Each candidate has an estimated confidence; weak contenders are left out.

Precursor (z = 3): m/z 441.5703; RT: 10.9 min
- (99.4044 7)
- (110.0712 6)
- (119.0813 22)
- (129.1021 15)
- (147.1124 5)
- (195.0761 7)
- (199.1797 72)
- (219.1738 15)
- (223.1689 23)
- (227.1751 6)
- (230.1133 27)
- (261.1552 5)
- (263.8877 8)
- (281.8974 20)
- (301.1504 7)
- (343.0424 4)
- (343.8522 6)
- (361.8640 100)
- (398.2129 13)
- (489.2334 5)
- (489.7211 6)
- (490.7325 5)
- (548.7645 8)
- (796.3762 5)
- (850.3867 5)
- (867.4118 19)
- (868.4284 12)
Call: LITQAFNHHNK
How sure: secure, 99%
Formula: C59H91N19O16
Mass error: -0.0 ppm
Intensity explained: 40%
Bond coverage: 6 of 10
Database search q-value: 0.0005
Precursor neutral mass: 1321.689 Da
Peak labels: 110.07 Imm-H, 129.10 y(1)-H2O, 147.11 y(1), 199.18 a(2), 227.18 b(2), 261.16 y(2), 301.15 int. TQA, 398.21 y(3), 489.72 y(8)-NH3++, 548.76 y(9)++, 796.38 y(6), 850.39 y(7)-NH3, 867.41 y(7)

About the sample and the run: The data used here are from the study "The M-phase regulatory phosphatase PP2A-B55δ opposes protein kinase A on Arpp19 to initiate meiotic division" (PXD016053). The biological source of the sample is Xenopus laevis. The sample was digested using trypsin. The instrument used was Q Exactive Plus.